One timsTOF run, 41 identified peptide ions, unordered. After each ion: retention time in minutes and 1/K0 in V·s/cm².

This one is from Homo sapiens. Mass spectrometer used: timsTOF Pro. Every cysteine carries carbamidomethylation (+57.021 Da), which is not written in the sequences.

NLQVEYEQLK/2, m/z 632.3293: 46.8 min, 1/K0 0.932
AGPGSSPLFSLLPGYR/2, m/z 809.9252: 88.8 min, 1/K0 1.027
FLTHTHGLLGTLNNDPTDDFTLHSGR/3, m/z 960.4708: 63.0 min, 1/K0 1.061
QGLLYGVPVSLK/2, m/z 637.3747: 72.0 min, 1/K0 0.980
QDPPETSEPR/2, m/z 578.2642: 19.3 min, 1/K0 0.923
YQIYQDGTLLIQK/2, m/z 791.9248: 62.7 min, 1/K0 1.057
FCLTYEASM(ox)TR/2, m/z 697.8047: 47.3 min, 1/K0 0.974
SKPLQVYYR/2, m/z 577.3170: 28.9 min, 1/K0 0.906
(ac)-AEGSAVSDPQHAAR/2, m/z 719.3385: 27.4 min, 1/K0 1.036
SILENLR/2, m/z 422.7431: 44.5 min, 1/K0 0.802
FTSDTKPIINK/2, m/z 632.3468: 28.0 min, 1/K0 0.962
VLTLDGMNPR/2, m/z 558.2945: 49.3 min, 1/K0 0.909
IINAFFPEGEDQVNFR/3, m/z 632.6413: 77.6 min, 1/K0 0.865
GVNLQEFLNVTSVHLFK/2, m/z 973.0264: 95.9 min, 1/K0 1.194
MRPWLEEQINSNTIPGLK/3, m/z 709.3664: 72.0 min, 1/K0 0.893
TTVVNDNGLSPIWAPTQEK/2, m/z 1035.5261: 67.4 min, 1/K0 1.187
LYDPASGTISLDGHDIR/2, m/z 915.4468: 59.2 min, 1/K0 1.117
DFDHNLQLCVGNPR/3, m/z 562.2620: 53.8 min, 1/K0 0.812
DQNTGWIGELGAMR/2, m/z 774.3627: 75.3 min, 1/K0 1.027
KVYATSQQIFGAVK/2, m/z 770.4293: 44.0 min, 1/K0 1.054
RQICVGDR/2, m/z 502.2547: 12.2 min, 1/K0 0.837
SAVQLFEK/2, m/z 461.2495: 41.8 min, 1/K0 0.802
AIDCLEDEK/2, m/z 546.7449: 30.5 min, 1/K0 0.868
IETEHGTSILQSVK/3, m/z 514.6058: 40.1 min, 1/K0 0.790
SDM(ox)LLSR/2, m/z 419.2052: 25.0 min, 1/K0 0.763
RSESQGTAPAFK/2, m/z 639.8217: 17.3 min, 1/K0 0.940
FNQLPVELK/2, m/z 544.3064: 55.1 min, 1/K0 0.909
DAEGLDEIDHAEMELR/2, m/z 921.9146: 64.8 min, 1/K0 1.187
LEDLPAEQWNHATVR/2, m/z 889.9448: 49.5 min, 1/K0 1.110
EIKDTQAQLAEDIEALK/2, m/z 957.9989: 67.7 min, 1/K0 1.159
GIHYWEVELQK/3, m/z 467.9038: 52.7 min, 1/K0 0.818
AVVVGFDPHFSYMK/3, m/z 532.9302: 66.1 min, 1/K0 0.870
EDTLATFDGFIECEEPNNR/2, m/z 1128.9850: 80.0 min, 1/K0 1.224
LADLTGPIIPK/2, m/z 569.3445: 61.1 min, 1/K0 0.920
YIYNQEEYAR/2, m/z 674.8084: 36.1 min, 1/K0 0.995
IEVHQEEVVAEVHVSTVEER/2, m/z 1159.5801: 49.9 min, 1/K0 1.287
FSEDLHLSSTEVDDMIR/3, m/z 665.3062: 67.9 min, 1/K0 0.892
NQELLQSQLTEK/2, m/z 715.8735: 43.0 min, 1/K0 1.005
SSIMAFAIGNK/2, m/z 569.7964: 60.6 min, 1/K0 0.905
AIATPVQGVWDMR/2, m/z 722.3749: 68.0 min, 1/K0 1.009
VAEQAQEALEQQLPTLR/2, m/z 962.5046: 66.7 min, 1/K0 1.153